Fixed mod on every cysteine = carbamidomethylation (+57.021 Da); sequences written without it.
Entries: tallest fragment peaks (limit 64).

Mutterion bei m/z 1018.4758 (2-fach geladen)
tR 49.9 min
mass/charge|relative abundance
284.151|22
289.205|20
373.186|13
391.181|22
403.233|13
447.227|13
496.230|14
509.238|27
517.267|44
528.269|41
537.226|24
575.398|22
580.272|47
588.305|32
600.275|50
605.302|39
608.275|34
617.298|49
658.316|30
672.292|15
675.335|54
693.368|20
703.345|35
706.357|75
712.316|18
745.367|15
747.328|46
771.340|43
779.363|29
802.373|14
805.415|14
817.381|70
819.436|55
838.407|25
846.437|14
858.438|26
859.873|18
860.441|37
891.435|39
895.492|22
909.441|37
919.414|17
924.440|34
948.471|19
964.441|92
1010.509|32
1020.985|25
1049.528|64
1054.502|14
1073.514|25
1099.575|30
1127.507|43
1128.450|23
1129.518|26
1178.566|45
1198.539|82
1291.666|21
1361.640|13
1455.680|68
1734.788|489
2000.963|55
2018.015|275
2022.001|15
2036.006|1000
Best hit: STLPEFYAYFNDANDIR (confidence 99%)
Modified residues: none
Calculated monoisotopic mass: 2034.9323 Da
Intensity explained: 33%
From protein: RagB/SusD domain protein (Fjoh_3126, A5FF76)
Location: 316-332
Measured neutral mass: 2034.937 Da
Residues the ladder does not order: S1-T2, P4-E5, D15-R17
Fragment matches: 1734.788 [y(14)]; 964.441 [y(8)]; 1198.539 [y(10)]; 817.381 [y(7)]; 675.335 [b(6)]; 517.267 [y(4)]; 771.340 [PEFYAY internal]; 1127.507 [y(9)]; 528.269 [b(5)]; 891.435 [b(8)-H2O]; 909.441 [b(8)]; 703.345 [y(6)]; 924.440 [y(15)++]; 608.275 [PEFYA internal]; 588.305 [y(5)]; 838.407 [b(7)]; 672.292 [y(11)-H2O++]; 1054.502 [b(9)-H2O]; 403.233 [y(3)]
Likely interfering peptide: QNFNLQLETEITSAWNK/2 at m/z 1018.51, with 605.302 [y(5)]; 706.357 [y(6)]; 745.367 [b(6)]; 819.436 [y(7)]; 1049.528 [y(9)]; 1178.566 [y(10)]

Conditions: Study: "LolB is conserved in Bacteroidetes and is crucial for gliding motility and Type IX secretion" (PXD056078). The sample comes from Flavobacterium johnsoniae. The enzyme used for digestion was trypsin. The experiment used timsTOF Pro as its mass spectrometer.